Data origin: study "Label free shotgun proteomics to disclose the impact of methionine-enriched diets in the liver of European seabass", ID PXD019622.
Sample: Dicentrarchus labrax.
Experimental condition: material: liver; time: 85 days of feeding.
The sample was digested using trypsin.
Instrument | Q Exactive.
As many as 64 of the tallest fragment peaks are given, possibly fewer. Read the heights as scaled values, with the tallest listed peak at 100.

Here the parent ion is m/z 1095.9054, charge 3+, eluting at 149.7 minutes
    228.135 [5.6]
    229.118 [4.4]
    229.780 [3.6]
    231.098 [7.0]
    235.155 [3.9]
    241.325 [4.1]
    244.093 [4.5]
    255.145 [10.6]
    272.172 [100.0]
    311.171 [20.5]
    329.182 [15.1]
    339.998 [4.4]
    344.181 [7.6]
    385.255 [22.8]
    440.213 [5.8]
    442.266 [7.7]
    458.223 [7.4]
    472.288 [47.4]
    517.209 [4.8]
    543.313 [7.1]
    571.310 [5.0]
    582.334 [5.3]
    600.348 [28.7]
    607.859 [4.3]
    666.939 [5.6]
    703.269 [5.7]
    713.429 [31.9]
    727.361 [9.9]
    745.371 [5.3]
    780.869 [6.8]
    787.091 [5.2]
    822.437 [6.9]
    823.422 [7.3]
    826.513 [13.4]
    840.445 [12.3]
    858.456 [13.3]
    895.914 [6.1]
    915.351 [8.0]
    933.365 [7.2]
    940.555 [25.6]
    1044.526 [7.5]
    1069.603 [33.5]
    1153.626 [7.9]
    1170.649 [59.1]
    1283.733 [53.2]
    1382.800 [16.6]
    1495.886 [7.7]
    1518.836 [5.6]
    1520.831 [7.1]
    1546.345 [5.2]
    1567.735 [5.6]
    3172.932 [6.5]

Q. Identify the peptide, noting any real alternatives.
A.
1. LTNLTDSIGEC[Carbamidomethyl]ENLTELVLTENLLQSLPR (0.99)

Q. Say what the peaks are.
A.
| m/z | ion |
|---|---|
| 272.172 | y2 |
| 385.255 | y3 |
| 472.288 | y4 |
| 600.348 | y5 |
| 713.429 | y6 |
| 826.513 | y7 |
| 940.555 | y8 |
| 1069.603 | y9 |
| 1170.649 | y10 |
| 1283.733 | y11 |
| 1382.800 | y12 |
| 1495.886 | y13 |
| 329.182 | b3 |
| 442.266 | b4 |
| 543.313 | b5 |
| 745.371 | b7 |
| 858.456 | b8 |
| 1044.526 | b10 |
| 255.145 | y2-NH3 |
| 228.135 | y4-NH3^2 |
| 582.334 | y5-H2O |
| 1153.626 | y10-NH3 |
| 311.171 | b3-H2O |
| 727.361 | b7-H2O |
| 840.445 | b8-H2O |
| 231.098 | internal TE |
| 244.093 | internal EN |
| 344.181 | internal LTE |
| 458.223 | internal ENLT |
| 517.209 | internal C[Carbamidomethyl]ENL |

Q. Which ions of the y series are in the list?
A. y2, y3, y4, y5, y6, y7, y8, y9, y10, y11, y12 and y13.

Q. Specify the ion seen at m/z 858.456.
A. m/z 858.456: b8, the first 8 residues (LTNLTDSI), charge 1+.

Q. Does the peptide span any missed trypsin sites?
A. No missed sites.